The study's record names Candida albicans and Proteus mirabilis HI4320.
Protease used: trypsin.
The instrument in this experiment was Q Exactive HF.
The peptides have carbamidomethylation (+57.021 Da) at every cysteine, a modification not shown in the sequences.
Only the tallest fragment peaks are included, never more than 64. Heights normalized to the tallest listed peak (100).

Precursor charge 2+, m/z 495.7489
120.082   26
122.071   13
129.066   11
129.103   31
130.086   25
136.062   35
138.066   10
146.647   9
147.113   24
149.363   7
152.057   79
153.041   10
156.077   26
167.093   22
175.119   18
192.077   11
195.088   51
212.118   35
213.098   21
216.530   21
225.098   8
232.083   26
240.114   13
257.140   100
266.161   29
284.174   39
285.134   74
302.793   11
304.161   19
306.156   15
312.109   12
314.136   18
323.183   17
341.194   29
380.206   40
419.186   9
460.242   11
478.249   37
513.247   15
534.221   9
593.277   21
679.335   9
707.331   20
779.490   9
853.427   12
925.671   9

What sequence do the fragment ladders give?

Charge 2+ and m/z 495.7489 put the neutral mass of the precursor at 989.483 Da.

In the y series, reading runs from the C-terminus and begins at water plus a proton (19.018):
y1 147.113: +128.095 = K
y2 284.174: +137.061 = H
y3 341.194: +57.020 = G
y4 478.249: +137.055 = H
y5 593.277: +115.028 = tentatively D
y7 853.427: +260.150 = a gap that could be F + L/I
How far from the last y ion to MH+? 137.06 = H

b series, N-terminal end first, starting from the mass of a proton (1.007):
b2 285.134: +284.127 = a gap that could be F + H
b4 513.247: +228.113 = a gap that could be D + L/I, or E + V, or M + P
b6 707.331: +194.084 = a gap that could be G + H
Remainder from the last b ion to MH+ minus water: 265.15 = a gap that could be H + K

From b 285.134, y 853.427 and the neutral mass: 147.06 = F
From b 285.134, y 593.277 and the neutral mass: 113.09 = L/I

Result: HFL{115.028}HGHK, incomplete where a mass is shown. L = Leu or Ile.

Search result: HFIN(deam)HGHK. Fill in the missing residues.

115.028: N(deam), 115.027 by calculation
Total: 989.483 Da calculated, 989.483 Da from the precursor.

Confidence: very strong
Ions assigned: [(120.082, "imm(F)"), (129.103, "y1-H2O"), (130.086, "y1-NH3"), (147.113, "y1"), (167.093, "int. HG-CO"), (195.088, "int. HG"), (257.140, "a2"), (266.161, "y2-H2O"), (284.174, "y2"), (285.134, "b2"), (323.183, "y3-H2O"), (341.194, "y3"), (380.206, "b3-H2O"), (460.242, "y4-H2O"), (478.249, "y4"), (513.247, "b4"), (593.277, "y5"), (679.335, "a6"), (707.331, "b6"), (853.427, "y7")]